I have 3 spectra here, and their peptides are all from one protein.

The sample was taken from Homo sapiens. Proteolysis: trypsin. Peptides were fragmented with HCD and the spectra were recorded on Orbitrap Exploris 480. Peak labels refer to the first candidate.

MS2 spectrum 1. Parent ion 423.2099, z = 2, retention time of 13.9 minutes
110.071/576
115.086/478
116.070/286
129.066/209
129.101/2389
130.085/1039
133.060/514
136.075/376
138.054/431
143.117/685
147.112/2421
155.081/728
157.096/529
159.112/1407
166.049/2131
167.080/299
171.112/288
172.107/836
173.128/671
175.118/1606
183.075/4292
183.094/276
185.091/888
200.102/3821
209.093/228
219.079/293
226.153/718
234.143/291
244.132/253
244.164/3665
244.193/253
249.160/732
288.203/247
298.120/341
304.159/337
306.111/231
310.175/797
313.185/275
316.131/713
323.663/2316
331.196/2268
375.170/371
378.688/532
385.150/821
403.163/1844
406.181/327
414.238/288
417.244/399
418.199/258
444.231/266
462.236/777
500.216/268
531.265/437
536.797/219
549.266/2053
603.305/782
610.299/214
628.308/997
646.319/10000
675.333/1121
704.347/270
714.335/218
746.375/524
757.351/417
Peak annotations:
- 147.112: y1 +K
- 244.164: y2 +P
- 331.196: y3 +S
- 462.236: y4 +M
- 549.266: y5 +S
- 646.319: y6 +P
- 323.663: y6^2
- 200.102: b2 +AQ
- 129.101: y1-H2O
- 130.085: y1-NH3
- 226.153: y2-H2O
- 313.185: y3-H2O
- 628.308: y6-H2O
- 757.351: y7-NH3
- 378.688: y7-H2O^2
- 183.075: b2-NH3
- 172.107: a2
- 157.096: internal-PS-CO
- 167.080: internal-PS-H2O
- 185.091: internal-PS
- 219.079: internal-SM
- 298.120: internal-PSM-H2O
- 306.111: internal-SMS
- 316.131: internal-PSM
- 403.163: internal-PSMS
- 500.216: internal-PSMSP
First choice: AQPSMSPK
Conf.: almost certain, 99%

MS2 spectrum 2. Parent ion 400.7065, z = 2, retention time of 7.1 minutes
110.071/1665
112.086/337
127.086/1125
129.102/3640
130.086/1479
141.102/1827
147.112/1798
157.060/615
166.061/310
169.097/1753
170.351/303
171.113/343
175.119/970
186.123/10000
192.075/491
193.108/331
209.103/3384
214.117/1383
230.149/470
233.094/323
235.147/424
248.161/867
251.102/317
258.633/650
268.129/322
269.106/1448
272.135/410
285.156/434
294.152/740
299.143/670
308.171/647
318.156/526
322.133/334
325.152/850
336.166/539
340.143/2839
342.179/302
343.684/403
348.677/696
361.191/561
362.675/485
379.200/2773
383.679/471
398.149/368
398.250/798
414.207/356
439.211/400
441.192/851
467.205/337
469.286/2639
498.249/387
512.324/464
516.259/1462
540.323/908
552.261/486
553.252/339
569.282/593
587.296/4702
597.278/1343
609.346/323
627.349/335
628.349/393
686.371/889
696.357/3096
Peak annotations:
- 147.112: y1 +K
- 248.161: y2 +T
- 379.200: y3 +M
- 516.259: y4 +H
- 258.633: y4^2
- 587.296: y5 +A
- 294.152: y5^2
- 686.371: y6 +V
- 343.684: y6^2
- 214.117: b2 +NV
- 285.156: b3 +A
- 553.252: b5 +HM
- 129.102: y1-H2O
- 130.086: y1-NH3
- 230.149: y2-H2O
- 361.191: y3-H2O
- 498.249: y4-H2O
- 569.282: y5-H2O
- 268.129: b3-NH3
- 186.123: a2
- 171.113: internal-VA
- 209.103: internal-AH
- 233.094: internal-MT
- 269.106: internal-HM
- 308.171: internal-VAH
- 340.143: internal-AHM
- 439.211: internal-VAHM
- 441.192: internal-AHMT
- 110.071: H immonium
First choice: NVAHMTK
Conf.: almost certain, 99%

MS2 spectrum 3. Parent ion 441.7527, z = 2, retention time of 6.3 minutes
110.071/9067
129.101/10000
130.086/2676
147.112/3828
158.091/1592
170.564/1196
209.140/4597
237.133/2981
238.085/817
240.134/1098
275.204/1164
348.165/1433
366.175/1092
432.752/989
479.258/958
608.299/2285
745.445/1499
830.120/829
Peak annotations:
- 147.112: y1 +K
- 275.204: y2 +K
- 745.445: y6
- 237.133: b2 +HV
- 366.175: b3 +E
- 479.258: b4 +L
- 240.134: b4^2
- 608.299: b5 +E
- 129.101: y1-H2O
- 130.086: y1-NH3
- 348.165: b3-H2O
- 209.140: a2
- 432.752: p-H2O^2
- 110.071: H immonium
First choice: HVELEKK
Conf.: almost certain, 99%

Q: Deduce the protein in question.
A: Cytoplasmic 60S subunit biogenesis factor ZNF622 (ZNF622, Q969S3).

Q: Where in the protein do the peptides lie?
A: HVELEKK (91-97), AQPSMSPK (138-145), NVAHMTK (267-273).

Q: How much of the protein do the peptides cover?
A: Residues covered: 22; residues in the protein: 477; coverage: 5%.